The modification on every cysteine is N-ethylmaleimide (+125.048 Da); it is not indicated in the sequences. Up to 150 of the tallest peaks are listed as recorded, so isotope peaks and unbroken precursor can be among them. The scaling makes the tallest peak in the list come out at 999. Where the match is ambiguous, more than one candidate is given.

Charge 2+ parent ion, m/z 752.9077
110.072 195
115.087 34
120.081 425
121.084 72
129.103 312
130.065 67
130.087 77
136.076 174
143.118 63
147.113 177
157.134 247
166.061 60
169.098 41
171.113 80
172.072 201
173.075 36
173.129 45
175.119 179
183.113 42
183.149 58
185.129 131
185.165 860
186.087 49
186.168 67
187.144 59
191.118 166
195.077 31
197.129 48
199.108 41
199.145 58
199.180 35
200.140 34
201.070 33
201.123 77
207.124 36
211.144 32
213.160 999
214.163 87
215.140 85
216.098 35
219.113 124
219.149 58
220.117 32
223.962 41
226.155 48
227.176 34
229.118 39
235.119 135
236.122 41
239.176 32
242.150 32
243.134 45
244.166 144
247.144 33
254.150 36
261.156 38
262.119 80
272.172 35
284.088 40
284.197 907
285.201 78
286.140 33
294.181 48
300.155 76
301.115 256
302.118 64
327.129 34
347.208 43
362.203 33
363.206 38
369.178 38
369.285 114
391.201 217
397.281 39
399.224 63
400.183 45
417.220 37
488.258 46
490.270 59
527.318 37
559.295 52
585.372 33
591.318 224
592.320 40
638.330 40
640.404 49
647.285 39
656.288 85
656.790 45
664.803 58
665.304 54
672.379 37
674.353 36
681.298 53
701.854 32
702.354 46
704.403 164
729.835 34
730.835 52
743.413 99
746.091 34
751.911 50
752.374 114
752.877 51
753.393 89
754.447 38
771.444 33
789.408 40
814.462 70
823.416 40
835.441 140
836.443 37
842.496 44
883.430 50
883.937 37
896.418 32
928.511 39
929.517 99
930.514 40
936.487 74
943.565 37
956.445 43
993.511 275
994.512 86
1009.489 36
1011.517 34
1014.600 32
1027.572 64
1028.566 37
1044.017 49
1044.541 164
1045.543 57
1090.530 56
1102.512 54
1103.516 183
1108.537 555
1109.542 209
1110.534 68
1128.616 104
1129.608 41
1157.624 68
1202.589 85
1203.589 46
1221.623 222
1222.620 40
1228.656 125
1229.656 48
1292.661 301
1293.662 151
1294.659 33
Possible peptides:
- IVAIDGTMITVM(ox)PK [0.99]
Elemental formula: C66H117N15O20S2; Theoretical neutral mass: 1503.8041 Da; Error: -2.1 ppm; Matched intensity: 59%; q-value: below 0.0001; Organism: Drosophila melanogaster; Observed mass: 1503.801 Da
Annotated peaks:
147.11 y1
244.17 y2
391.20 y3
490.27 y4
591.32 y5
704.40 y6
835.44 y7
936.49 y8
993.51 y9
1108.54 y10
1221.62 y11
1292.66 y12
213.16 b2
284.20 b3
397.28 b4
129.10 y1-H2O
130.09 y1-NH3
226.16 y2-H2O
527.32 y5-CH4SO
640.40 y6-CH4SO
771.44 y7-CH4SO
929.52 y9-CH4SO
488.26 y9-H2O(2+)
1044.54 y10-CH4SO
1090.53 y10-H2O
1157.62 y11-CH4SO
1228.66 y12-CH4SO
185.17 a2
369.29 a4
143.12 VA-CO internal
157.13 AI-CO internal
171.11 VA internal
173.13 TV-CO internal
183.11 TV-H2O internal
185.13 AI internal
187.14 IT-CO internal
197.13 IT-H2O internal
201.12 TV internal
215.14 IT internal
229.12 ID internal
286.14 IDG internal
300.16 AID internal
399.22 VAID internal
186.17 a2 13C
214.16 b2 13C
285.20 b3 13C
592.32 y5 13C
836.44 y7 13C
930.51 y9-CH4SO 13C
994.51 y9 13C
1045.54 y10-CH4SO 13C
1109.54 y10 13C
1222.62 y11 13C
1229.66 y12-CH4SO 13C
1293.66 y12 13C
1294.66 y12 13C2

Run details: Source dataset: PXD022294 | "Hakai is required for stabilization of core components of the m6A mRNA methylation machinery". Organism(s): Drosophila melanogaster. Sample conditions: strain: S2R+; material: cells; genotype: control knockdown (lacZ dsRNA). The peptides come from proteins digested with trypsin. The instrument was Q Exactive Plus, and the fragmentation method was HCD.